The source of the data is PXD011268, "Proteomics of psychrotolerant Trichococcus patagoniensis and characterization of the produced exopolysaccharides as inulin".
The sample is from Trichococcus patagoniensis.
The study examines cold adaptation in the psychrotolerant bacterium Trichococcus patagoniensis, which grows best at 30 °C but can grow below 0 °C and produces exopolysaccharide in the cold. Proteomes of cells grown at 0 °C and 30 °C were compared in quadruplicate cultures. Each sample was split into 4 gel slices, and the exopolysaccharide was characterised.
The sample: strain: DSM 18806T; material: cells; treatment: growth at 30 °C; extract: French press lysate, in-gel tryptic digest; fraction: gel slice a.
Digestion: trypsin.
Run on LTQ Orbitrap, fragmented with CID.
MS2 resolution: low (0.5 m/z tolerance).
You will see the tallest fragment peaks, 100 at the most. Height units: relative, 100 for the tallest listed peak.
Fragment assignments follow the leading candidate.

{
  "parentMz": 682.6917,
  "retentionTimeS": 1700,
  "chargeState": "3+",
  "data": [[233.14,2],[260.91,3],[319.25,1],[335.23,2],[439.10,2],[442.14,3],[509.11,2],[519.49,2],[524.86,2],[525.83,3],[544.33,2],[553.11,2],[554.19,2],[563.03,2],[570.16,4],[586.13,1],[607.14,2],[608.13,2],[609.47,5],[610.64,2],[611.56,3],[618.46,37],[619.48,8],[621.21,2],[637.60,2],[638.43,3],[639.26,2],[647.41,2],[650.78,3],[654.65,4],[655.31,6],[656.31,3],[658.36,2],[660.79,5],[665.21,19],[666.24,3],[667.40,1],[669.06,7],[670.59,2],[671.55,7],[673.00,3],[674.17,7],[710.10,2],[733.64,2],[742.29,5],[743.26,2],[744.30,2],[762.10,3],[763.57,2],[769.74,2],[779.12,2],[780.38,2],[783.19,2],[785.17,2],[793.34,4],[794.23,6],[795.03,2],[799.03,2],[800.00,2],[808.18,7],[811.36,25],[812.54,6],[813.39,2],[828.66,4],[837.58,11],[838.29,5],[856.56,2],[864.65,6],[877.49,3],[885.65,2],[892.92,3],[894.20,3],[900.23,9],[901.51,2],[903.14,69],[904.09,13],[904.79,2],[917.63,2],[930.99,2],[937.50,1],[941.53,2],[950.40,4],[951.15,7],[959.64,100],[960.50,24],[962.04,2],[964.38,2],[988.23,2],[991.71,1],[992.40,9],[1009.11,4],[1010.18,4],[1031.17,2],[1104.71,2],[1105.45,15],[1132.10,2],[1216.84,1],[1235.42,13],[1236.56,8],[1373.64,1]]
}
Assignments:
ion	m/z
b4-H2O	442.14
y11²⁺	618.46
b6	674.17
b13²⁺	742.29
b7-H2O	793.34
b7	811.36
b7 M+1	812.54
y15²⁺	837.58
y7	838.29
b16²⁺	900.23
y16²⁺	903.14
y17²⁺	959.64
y9-NH3	992.40
y11	1235.42
y11 M+1	1236.56
Interpretation: KLMSTIHPEGNQFMIATK [0.99]
Mods: none
Formula: C90H148N24O26S2
Intensity explained: 52%
Source protein: P-type Ca(2+) transporter (C8U37_10563, A0A2T5IMW7)
Taxon: Trichococcus patagoniensis
Measured neutral mass: 2045.053 Da